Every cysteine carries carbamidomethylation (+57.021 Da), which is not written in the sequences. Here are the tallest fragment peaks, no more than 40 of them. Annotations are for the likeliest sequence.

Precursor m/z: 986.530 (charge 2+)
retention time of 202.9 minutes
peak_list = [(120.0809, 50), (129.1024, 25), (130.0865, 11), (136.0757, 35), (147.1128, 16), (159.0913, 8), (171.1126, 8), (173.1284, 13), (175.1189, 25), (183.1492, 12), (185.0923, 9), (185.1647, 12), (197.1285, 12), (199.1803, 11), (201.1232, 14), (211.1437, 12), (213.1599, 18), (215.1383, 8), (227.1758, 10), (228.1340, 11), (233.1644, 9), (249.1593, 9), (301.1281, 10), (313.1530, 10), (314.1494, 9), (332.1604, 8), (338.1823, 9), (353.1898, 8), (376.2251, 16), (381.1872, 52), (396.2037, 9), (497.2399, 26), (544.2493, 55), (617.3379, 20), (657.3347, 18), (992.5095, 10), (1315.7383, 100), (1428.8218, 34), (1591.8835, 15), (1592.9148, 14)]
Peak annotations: 120.0809 is imm F; 136.0757 is imm Y; 173.1284 is int. LS-28; 175.1189 is y1; 183.1492 is int. LP-28; 199.1803 is int. IL-28; 201.1232 is int. LS; 211.1437 is int. LP; 227.1758 is int. IL; 301.1281 is int. HY; 353.1898 is a3; 381.1872 is b3; 544.2493 is b4; 617.3379 is y5; 657.3347 is b5; 992.5095 is y8; 1315.7383 is y11; 1428.8218 is y12; 1591.8835 is y13
Leading candidate: [Carbamyl]-TVHYLPILFIDQLSNR
P(correct): 90%
Modified residues: carbamylation on the N-terminus
Calculated mass: 1971.0578 Da
Share of listed intensity explained: 66%
Cleavages seen: 6 of 15
Species: Homo sapiens
Observed mass: 1971.045 Da
Stretches of unproven order: T1-H3, P6-L8, F9-D11, Q12-N15

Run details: The biological material was derived from Homo sapiens. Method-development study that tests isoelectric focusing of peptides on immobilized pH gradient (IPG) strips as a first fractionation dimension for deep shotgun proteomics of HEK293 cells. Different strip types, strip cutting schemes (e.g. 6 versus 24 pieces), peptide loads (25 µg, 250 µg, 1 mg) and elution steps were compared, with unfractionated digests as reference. The peptides result from digestion with trypsin. Which fragmentation method? HCD.